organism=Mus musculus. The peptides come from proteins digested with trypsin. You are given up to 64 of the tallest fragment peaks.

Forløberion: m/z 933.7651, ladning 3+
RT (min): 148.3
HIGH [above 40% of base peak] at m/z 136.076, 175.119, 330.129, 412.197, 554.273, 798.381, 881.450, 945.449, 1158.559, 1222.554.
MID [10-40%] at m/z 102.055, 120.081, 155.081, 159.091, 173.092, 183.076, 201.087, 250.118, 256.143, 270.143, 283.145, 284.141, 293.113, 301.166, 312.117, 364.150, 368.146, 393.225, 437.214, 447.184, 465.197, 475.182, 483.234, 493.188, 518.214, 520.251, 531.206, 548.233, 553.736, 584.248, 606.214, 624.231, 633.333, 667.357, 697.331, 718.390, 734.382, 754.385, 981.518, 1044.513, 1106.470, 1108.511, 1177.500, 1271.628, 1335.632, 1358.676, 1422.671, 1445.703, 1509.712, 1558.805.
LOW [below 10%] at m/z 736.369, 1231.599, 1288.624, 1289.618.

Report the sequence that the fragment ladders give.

The precursor at m/z 933.7651, charge 3+, has a neutral mass of 2798.273 Da.

The y ladder begins at 19.018 (water plus a proton) and is read from the C-terminus:
y1 175.119: +156.101 = R
y3 437.214: +262.095 = a gap consistent with D + F, or M + M
y4 584.248: +147.034 = M(+15.99)
y5 697.331: +113.083 = L/I
y6 798.381: +101.050 = T
y7 945.449: +147.068 = F
y8 1108.511: +163.062 = Y
y9 1222.554: +114.043 = N
y10 1335.632: +113.078 = L/I
y11 1422.671: +87.039 = S
y12 1509.712: +87.041 = S
From the end of the y ladder to the whole peptide (MH+): 1289.57 = a gap, not read here

b ladder as read from the N-terminus, with a proton (1.007) as the base:
b2 201.087: +200.080 = a gap consistent with A + E
b3 330.129: +129.042 = E
b4 493.188: +163.059 = Y
b5 624.231: +131.043 = M
b(n) 1106.470: +482.239 = a gap, not read here
b(n) 1177.500: +71.030 = A

b 1177.500 plus y 1509.712 differs from the neutral mass plus two protons by 113.08 = L/I

From these steps alone: [200.080 Da]EYM[482.239 Da]ALSSLNYFTLM(+15.99)[262.095 Da]R. Any L could be I.

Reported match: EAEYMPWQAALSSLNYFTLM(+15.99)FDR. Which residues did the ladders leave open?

EA weighs 200.080, for the gap of 200.080.
PWQA weighs 482.228, for the gap of 482.239.
FD weighs 262.095, for the gap of 262.095.
Whole peptide: calculated 2798.272 Da, measured 2798.273.

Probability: 99%
Assigned peaks: 136.076 (imm(Y)) | 412.197 (int(PWQ)) | 945.449 (y7) | 881.450 (y7-CH4SO) | 798.381 (y6) | 175.119 (y1) | 330.129 (b3) | 1158.559 (y9-CH4SO) | 554.273 (int(PWQAA)) | 1222.554 (y9) | 483.234 (int(PWQA)) | 284.141 (int(PW)) | 475.182 (b4-H2O) | 1108.511 (y8) | 120.081 (imm(F)) | 584.248 (y4) | 312.117 (b3-H2O) | 667.357 (int(PWQAAL)) | 1044.513 (y8-CH4SO) | 201.087 (b2) | 1509.712 (y12) | 624.231 (b5) | 183.076 (b2-H2O) | 437.214 (y3) | 293.113 (int(EY)) | 734.382 (y6-CH4SO) | 697.331 (y5) | 493.188 (b4) | 1445.703 (y12-CH4SO) | 256.143 (int(PW-CO)) | 520.251 (y4-CH4SO) | 1422.671 (y11) | 1177.500 (b10) | 173.092 (a2) | 633.333 (y5-CH4SO) | 1335.632 (y10) | 1358.676 (y11-CH4SO) | 159.091 (imm(W)) | 102.055 (a1) | 1106.470 (b9) | 465.197 (a4) | 364.150 (int(AEY))